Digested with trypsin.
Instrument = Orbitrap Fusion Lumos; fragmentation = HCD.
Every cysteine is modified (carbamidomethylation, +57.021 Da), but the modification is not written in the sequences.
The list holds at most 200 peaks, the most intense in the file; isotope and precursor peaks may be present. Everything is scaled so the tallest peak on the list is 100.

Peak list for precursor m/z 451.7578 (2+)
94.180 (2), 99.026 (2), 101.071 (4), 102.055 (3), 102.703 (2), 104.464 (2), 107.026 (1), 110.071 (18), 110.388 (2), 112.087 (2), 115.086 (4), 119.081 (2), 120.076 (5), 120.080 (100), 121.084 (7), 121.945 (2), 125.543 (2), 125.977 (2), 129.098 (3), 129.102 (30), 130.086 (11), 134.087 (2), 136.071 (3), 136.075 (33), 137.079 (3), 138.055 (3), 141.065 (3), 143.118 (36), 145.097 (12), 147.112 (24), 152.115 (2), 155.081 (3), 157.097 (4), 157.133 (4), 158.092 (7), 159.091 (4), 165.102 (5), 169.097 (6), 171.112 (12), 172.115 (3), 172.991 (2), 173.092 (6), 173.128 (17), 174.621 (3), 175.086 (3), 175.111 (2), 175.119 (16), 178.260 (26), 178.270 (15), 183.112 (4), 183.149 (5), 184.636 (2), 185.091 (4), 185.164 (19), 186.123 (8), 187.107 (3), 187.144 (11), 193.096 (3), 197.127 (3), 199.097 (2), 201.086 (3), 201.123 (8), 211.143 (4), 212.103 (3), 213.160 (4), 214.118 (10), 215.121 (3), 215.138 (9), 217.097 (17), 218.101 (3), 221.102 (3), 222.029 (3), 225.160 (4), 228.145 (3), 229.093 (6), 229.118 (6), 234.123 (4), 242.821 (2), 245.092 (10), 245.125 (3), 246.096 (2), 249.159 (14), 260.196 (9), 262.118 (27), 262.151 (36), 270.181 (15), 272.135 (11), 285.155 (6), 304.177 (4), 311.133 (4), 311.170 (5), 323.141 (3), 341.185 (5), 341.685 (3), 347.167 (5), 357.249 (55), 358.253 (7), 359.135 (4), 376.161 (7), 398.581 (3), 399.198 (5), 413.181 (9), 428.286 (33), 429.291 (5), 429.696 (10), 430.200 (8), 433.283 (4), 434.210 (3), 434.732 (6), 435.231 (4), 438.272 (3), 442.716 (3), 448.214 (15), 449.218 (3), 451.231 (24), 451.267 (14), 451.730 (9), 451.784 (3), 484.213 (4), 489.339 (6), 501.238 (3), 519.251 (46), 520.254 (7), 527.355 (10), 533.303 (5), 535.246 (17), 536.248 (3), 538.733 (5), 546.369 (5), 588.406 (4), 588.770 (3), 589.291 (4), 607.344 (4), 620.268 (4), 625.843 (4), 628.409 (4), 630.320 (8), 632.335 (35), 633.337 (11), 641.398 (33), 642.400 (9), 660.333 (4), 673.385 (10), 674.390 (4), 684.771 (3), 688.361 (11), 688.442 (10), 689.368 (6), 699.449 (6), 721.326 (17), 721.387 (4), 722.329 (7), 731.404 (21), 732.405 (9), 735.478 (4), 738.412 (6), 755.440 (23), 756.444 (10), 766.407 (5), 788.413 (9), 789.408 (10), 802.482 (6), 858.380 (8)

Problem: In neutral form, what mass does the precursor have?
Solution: Result 901.501 Da; calc: (m/z − 1.00728) × 2.

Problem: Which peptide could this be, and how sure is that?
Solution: FNNVAPLK, probability 0.99

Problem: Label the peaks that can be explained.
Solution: [(147.112, "y1+"), (260.196, "y2+"), (357.249, "y3+"), (428.286, "y4+"), (527.355, "y5+"), (641.398, "y6+"), (755.440, "y7+"), (262.118, "b2+"), (376.161, "b3+"), (129.102, "y1-H2O+"), (130.086, "y1-NH3+"), (738.412, "y7-NH3+"), (245.092, "b2-NH3+"), (359.135, "b3-NH3+"), (234.123, "a2+"), (285.155, "internal-NVA"), (399.198, "internal-NNVA"), (120.080, "Imm-F"), (121.084, "Imm-F M+1"), (246.096, "b2-NH3+ M+1"), (358.253, "y3+ M+1"), (429.291, "y4+ M+1"), (642.400, "y6+ M+1"), (756.444, "y7+ M+1")]
Probably mixed in: GIVIATGDR/2 at m/z 451.26, with b2+ 171.112, y1+ 175.119, b3+ 270.181, y3+ 347.167, y4+ 448.214, y5+ 519.251, y6+ 632.335, y7+ 731.404